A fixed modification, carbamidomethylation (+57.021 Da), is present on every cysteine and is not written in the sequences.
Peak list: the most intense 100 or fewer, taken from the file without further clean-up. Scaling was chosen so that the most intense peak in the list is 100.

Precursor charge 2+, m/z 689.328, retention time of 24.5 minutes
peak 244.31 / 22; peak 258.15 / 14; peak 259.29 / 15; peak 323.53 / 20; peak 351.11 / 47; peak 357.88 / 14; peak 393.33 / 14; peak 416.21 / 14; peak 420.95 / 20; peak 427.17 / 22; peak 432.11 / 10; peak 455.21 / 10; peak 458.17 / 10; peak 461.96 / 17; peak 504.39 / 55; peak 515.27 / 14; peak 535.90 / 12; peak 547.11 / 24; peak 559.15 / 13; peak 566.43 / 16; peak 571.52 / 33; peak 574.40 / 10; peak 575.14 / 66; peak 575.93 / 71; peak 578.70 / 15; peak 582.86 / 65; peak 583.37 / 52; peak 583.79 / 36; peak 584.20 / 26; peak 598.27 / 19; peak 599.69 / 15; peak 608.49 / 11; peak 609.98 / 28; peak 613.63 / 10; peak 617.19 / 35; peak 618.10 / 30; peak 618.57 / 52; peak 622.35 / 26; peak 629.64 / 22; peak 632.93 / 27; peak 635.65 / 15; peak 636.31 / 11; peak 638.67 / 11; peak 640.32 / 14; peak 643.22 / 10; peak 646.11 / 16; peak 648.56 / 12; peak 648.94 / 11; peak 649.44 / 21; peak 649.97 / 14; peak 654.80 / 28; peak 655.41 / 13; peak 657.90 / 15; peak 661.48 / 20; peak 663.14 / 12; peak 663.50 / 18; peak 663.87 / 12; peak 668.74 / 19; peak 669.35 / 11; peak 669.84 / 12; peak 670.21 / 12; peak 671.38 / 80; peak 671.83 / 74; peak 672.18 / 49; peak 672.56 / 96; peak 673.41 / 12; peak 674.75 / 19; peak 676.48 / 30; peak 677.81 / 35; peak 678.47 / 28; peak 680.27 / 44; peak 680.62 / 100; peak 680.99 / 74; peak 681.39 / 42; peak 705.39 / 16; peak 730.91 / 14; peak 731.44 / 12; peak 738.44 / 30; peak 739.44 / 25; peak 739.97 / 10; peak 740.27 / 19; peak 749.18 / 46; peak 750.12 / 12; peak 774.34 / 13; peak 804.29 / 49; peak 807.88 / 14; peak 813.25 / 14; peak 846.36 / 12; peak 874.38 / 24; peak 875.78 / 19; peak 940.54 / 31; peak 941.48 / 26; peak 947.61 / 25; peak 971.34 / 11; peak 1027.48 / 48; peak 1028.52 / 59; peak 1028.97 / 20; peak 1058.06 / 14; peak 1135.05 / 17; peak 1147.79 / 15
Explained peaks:
mz,ion
244.31,y2+
351.11,b4+
504.39,y4+
575.14,y5+
582.86,y10++
618.57,y11++
622.35,b7-H2O+
640.32,b7+
680.62,precursor-H2O++
738.44,y6+
874.38,b9+
940.54,y8+
971.34,b10+
1027.48,y9+
Top hit: AAAHSSDYAPYPK
Probability correct: 99%
PTMs: none
Chemical formula: C62H88N16O20
Matched intensity: 23%
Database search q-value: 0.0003
Measured neutral mass: 1376.641 Da
Order not shown by the fragments: S6-D7, P12-K13

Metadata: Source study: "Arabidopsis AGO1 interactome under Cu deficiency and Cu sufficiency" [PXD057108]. Sample organism: Arabidopsis thaliana. The study searches for proteins interacting with ARGONAUTE 1 (AGO1) in Arabidopsis seedlings grown under copper deficiency or copper sufficiency. Twin-Strep-tagged AGO1 complexes from independent transgenic lines were affinity purified and identified by tandem MS, with a TST-GFP line as a control for nonspecific binding. Seedlings grown 12 days on Cu-sufficient or Cu-deficient plates; TST-AGO1 complexes purified on Strep-Tactin XT; short SDS-PAGE, in-gel trypsin digestion, C18 desalting; nanoLC C18 60 min gradient, Orbitrap Fusion positive DDA Top50 with CID ion-trap MS/MS. Sample conditions: strain: Col-0; material: seedlings; time: 12 days growth; extract: Strep-Tactin affinity purification of TST-AGO1 complexes. The protein sample was treated with trypsin for digestion. Spectra from Orbitrap Fusion, fragmentation method CID. The fragment scans are low resolution (about ±0.5 m/z).